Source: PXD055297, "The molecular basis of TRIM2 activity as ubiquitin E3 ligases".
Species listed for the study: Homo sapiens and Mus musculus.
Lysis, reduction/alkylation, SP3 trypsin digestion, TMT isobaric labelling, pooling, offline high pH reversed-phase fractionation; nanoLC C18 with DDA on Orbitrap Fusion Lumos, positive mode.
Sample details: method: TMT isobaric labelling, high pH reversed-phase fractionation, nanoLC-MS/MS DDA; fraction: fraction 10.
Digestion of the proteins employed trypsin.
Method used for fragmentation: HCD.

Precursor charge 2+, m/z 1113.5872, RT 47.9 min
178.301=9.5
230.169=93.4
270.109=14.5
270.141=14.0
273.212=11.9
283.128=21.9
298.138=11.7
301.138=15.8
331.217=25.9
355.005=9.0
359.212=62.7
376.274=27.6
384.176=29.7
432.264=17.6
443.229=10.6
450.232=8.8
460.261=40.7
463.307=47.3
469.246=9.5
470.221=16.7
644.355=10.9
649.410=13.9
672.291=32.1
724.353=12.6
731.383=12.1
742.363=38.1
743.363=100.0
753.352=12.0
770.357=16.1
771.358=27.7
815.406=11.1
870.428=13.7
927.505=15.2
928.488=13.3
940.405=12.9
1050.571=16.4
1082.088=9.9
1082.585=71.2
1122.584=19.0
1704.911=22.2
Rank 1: (tmt)-ETPSSM(ox)LLGSNQSSVSK(tmt)
Est. probability: 99%
Lower-ranked matches: none close
PTMs: a TMT 6/10/11-plex tag on the N-terminus, oxidation on M6 and a TMT 6/10/11-plex tag on K17
Molecular formula: C87[13C]8H162N22[15N]2O34S
Theoretical neutral mass: 2225.1615 Da
Precursor mass error: -0.7 ppm
Share of listed intensity explained: 38%
Protein's organism: Mus musculus
Precursor neutral mass: 2225.160 Da
Residues the ladder does not order: P3-S4, M6-L8, G9-S13, S14-V15
Labelled peaks: 230.169 cleaved tag | 359.212 b1 | 463.307 y2 | 460.261 b2 | 376.274 y1 | 331.217 a1 | 1122.584 y9 | 432.264 a2 | 649.410 y4 | 731.383 b5 | 644.355 b4